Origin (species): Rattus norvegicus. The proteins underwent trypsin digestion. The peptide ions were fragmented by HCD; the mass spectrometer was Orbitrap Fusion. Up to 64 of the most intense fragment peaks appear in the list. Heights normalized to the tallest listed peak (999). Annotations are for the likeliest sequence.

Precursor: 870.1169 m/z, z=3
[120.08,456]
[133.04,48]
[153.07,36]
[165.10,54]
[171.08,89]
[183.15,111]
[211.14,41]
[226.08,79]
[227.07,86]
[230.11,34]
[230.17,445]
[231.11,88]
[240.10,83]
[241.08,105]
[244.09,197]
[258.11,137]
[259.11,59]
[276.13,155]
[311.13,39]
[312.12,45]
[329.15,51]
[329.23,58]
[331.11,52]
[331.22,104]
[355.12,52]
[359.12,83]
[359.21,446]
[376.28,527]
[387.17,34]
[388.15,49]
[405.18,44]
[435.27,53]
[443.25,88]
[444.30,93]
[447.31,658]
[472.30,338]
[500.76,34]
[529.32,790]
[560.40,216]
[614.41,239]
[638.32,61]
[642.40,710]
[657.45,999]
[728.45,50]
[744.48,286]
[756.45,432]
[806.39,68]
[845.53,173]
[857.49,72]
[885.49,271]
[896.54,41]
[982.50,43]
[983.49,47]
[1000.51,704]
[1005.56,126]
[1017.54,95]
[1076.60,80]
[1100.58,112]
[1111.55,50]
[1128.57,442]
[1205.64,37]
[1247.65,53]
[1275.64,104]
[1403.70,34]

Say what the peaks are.
- 120.08: imm F
- 133.04: imm C(cam)
- 183.15: int PL-28
- 211.14: int PL
- 226.08: int NE-18
- 230.11: int QE-28
- 230.17: intact tag
- 240.10: int QE-18
- 244.09: int NE
- 258.11: int QE
- 276.13: int QF
- 311.13: int QEA-18
- 329.15: int QEA
- 329.23: y4(2+)
- 331.22: a1
- 359.12: int NED
- 359.21: b1
- 376.28: y1
- 387.17: int FQE-18
- 405.18: int FQE
- 444.30: a2
- 447.31: y2
- 472.30: b2
- 529.32: b3
- 560.40: y3
- 614.41: a4
- 642.40: b4
- 657.45: y4
- 728.45: a5
- 744.48: y5
- 756.45: b5
- 845.53: y6
- 857.49: a6
- 885.49: b6
- 982.50: b7-18
- 983.49: b7-17
- 1000.51: b7
- 1005.56: y7
- 1076.60: y8
- 1100.58: a8
- 1111.55: b8-17
- 1128.57: b8
- 1205.64: y9
- 1247.65: a9
- 1275.64: b9
- 1403.70: b10

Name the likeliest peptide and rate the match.
1. (tmt)-EIGINEDQFQEAC(cam)TSPLAK(tmt)	0.99